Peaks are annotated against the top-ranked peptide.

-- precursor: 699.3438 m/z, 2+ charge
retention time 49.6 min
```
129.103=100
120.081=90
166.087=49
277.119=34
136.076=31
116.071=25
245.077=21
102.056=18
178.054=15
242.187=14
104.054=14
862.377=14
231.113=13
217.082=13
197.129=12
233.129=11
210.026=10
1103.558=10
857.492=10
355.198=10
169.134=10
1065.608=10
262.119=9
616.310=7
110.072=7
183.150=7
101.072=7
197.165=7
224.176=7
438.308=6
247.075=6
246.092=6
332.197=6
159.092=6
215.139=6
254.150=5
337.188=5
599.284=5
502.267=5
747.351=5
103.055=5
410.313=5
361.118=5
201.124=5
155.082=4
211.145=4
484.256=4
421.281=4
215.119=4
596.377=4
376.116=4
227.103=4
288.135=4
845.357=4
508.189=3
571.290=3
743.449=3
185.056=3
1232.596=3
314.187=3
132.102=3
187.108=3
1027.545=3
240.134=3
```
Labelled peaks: 120.081 (F immonium); 166.087 (y(1)); 277.119 (y(2)-H2O); 102.056 (E immonium); 242.187 (b(2)); 104.054 (M immonium); 1103.558 (b(10)); 857.492 (b(8)); 355.198 (PVGT internal); 616.310 (PVGTFN internal); 224.176 (b(2)-H2O); 438.308 (b(4)); 254.150 (PVG internal); 502.267 (PVGTF internal); 410.313 (a(4)); 361.118 (NMD internal); 421.281 (b(4)-NH3); 596.377 (b(6)); 376.116 (MDE internal); 508.189 (FNMD internal); 743.449 (b(7)); 1232.596 (b(11))
Rank 1: KLPVGTFNMDEF (confidence 99%)
Modified residues: none
Chemical formula: C64H96N14O19S
Calculated mass: 1396.6697 Da
Bond coverage: 7 of 11
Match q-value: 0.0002

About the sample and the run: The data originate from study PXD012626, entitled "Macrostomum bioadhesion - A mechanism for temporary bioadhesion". The sample was taken from Macrostomum lignano. The study identifies the proteins behind temporary adhesion in the flatworm Macrostomum lignano. Adhesive footprints from intact and tail-amputated worms, deglycosylated tail tissue, and lectin PNA pull-downs with blocked-lectin controls were analysed by LC-MS/MS after digestion with different proteases. Recorded for this sample: strain: DV1; material: tail tissue; extract: deglycosylated. Protease: Lys-N. Fragment spectra were generated by HCD and measured on Q Exactive.